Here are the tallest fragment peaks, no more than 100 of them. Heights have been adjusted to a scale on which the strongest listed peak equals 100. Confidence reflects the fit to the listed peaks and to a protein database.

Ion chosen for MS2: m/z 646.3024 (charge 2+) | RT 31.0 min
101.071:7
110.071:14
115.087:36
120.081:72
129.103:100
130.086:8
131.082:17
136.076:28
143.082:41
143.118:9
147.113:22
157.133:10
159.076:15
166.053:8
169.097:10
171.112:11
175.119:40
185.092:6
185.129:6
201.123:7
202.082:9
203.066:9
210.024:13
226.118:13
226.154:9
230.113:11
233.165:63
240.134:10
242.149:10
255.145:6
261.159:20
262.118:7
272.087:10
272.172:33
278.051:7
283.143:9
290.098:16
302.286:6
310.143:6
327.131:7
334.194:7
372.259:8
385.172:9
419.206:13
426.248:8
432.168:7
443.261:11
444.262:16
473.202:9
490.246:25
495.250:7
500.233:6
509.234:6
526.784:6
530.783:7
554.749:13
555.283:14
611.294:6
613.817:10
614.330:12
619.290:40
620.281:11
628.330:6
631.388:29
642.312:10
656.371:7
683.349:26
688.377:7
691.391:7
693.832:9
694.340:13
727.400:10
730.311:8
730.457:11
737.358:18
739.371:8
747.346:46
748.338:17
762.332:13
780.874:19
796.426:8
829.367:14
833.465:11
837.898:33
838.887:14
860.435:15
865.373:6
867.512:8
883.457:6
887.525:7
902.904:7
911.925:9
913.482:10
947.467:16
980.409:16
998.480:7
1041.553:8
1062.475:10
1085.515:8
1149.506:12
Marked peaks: 101.071 is imm Q, 115.087 is a2+, 143.082 is b2+, 175.119 is y1+, 230.113 is b3+, 255.145 is y2-NH3+, 272.087 is int(SDS-H2O), 272.172 is y2+, 290.098 is int(SDS), 327.131 is b4-H2O+, 419.206 is y3+, 426.248 is y4-CH4SO+, 432.168 is b5+, 490.246 is y4+, 619.290 is y5+, 683.349 is y6-CH4SO+, 730.311 is y6-NH3+, 747.346 is y6+, 860.435 is y7+, 947.467 is y8+, 1062.475 is y9+, 1149.506 is y10+
First choice: AASDSLQEAM(ox)PR [secure]
Cleavages seen: 10 of 11
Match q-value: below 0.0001
Taxon: Ectocarpus siliculosus
Observed mass: 1290.590 Da
Order not shown by the fragments: none

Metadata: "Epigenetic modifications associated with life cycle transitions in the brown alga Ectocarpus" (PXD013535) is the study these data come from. The sample analysed here came from Ectocarpus siliculosus. Recorded for this sample: strain: Ec32; material: histones from isolated nuclei; extract: acid-extracted histones, SDS-PAGE gel band, protease digest. Proteolytic enzyme: trypsin. Which instrument and fragmentation? Q Exactive HF-X and HCD.